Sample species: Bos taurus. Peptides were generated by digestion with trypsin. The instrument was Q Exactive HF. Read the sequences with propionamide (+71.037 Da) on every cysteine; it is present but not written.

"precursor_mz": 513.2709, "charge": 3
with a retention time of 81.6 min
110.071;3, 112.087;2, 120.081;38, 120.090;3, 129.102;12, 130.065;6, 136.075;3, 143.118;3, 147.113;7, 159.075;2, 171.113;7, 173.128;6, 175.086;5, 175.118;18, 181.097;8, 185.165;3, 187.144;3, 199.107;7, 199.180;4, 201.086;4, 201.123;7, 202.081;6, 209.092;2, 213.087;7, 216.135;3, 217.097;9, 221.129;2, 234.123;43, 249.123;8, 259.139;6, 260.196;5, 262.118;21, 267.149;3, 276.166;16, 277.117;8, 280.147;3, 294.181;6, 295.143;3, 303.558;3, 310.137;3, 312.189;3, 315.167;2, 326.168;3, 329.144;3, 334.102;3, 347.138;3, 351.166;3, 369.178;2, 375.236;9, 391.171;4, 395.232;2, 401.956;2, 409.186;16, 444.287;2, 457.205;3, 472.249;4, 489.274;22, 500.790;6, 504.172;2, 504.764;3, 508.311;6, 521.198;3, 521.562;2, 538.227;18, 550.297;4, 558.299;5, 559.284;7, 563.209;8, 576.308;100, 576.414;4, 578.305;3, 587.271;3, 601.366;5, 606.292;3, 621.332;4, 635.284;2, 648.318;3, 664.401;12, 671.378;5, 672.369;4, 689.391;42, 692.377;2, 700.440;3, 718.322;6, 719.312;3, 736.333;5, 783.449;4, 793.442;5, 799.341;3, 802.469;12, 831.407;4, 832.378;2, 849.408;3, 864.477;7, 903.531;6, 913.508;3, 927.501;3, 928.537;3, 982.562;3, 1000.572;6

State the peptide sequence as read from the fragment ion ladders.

Given a precursor m/z of 513.2709 and a charge of 3+, the neutral mass equals 1536.791 Da.

y series, reading in from the C-terminus, initial value water plus a proton (19.018):
y1 175.118: +156.100 = R
y2 276.166: +101.048 = T
y3 375.236: +99.070 = V
y4 489.274: +114.038 = N
y5 576.308: +87.034 = S
y6 689.391: +113.083 = L/I
y7 802.469: +113.078 = L/I
y8 903.531: +101.062 = T
y9 1000.572: +97.041 = P
Subtract the last y ion from the whole peptide (MH+): 537.23 = an unread stretch

Reading the b ions from the N-terminus, with a proton (1.007) as the start:
b2 262.118: +261.111 = a gap that fits F + N (order open)
b3 409.186: +147.068 = F
b4 538.227: +129.041 = E
b5 635.284: +97.057 = P
b6 736.333: +101.049 = T
b7 849.408: +113.075 = L/I

Putting the steps together: (261.111 Da)FEPTLLSNVTR. This is not a full sequence. Read L as L or I.

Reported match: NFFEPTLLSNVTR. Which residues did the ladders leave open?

261.111: NF, 261.111 by calculation
Total: 1536.794 Da calculated, 1536.791 Da from the precursor.

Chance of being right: 0.99
Labelled peaks:
576.308 y5
234.123 a2
689.391 y6
120.081 imm F
489.274 y4
262.118 b2
175.118 y1
538.227 b4
276.166 y2
409.186 b3
802.469 y7
375.236 y3
277.117 int FE
181.097 int PT-H2O
249.123 int FE-CO
199.107 int PT
559.284 y5-NH3
201.123 int LS
171.113 int PT-CO
500.790 y9 2+
294.181 int PTL-H2O
202.081 int SN
718.322 b6-H2O
173.128 int LS-CO
903.531 y8
1000.572 y9
259.139 y2-NH3
736.333 b6
558.299 y5-H2O
671.378 y6-H2O
472.249 y4-NH3
672.369 y6-NH3
831.407 b7-H2O
391.171 b3-H2O
312.189 int PTL
849.408 b7
719.312 b6-NH3
982.562 y9-H2O
267.149 int FF-CO
280.147 y5-NH3 2+
521.198 b4-NH3
295.143 int FF
112.087 imm R-NH3
315.167 int LSN
832.378 b7-NH3
635.284 b5
Likely also present: NFDDAIAEGVTFIK (3+, m/z 513.93): y1 147.113, y2 260.196, y4 508.311, b5 563.209, y6 664.401, y7 793.442, y8 864.477